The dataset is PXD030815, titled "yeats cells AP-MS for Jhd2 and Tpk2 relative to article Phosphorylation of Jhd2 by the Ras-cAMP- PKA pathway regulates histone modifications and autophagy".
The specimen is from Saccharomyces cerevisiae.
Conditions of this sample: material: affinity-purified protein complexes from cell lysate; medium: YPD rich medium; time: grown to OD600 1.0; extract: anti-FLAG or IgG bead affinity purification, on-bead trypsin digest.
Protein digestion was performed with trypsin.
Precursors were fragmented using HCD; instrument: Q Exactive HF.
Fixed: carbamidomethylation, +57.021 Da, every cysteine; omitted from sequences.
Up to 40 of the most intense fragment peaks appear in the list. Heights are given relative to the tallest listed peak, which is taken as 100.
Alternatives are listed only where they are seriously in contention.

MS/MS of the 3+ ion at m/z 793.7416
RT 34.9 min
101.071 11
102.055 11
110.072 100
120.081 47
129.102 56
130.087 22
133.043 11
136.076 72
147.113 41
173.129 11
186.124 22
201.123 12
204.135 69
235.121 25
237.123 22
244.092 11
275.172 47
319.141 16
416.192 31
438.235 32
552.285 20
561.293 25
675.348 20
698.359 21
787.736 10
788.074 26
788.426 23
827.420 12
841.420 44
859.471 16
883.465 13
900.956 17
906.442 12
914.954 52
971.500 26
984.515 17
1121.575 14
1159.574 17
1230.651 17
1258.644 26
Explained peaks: 110.07 -> imm. H; 136.08 -> imm. Y; 204.14 -> y2; 129.10 -> y1-H2O; 914.95 -> b16²⁺; 120.08 -> imm. F; 275.17 -> y3; 841.42 -> b15²⁺; 147.11 -> y1; 438.24 -> y4; 1258.64 -> b11; 788.07 -> parent-NH3³⁺; 971.50 -> b17²⁺; 561.29 -> y10²⁺; 788.43 -> b6; 186.12 -> y2-H2O; 130.09 -> y1-NH3; 698.36 -> b12²⁺; 552.29 -> y10-H2O²⁺; 675.35 -> b5; 984.52 -> y9; 1159.57 -> b10; 1230.65 -> a11; 859.47 -> b7; 1121.58 -> y10; 883.47 -> y8; 906.44 -> b16-NH3²⁺; 101.07 -> imm. Q; 244.09 -> int(NE); 102.06 -> imm. E; 787.74 -> parent-H2O³⁺
Top candidate: REEIFIANEGVHTGQFIYAGK, probability 99%
Mods: none | Molecular formula: C108H163N29O32 | Theoretical neutral mass: 2378.2019 Da | Mass error: +0.5 ppm | Share of listed intensity explained: 86% | Protein: Large ribosomal subunit protein uL2B (RPL2B, P0CX46) | Protein's organism: Saccharomyces cerevisiae | Measured neutral mass: 2378.203 Da | Order not fixed by the main ion series: R1-F5, N8-G10, G14-Q15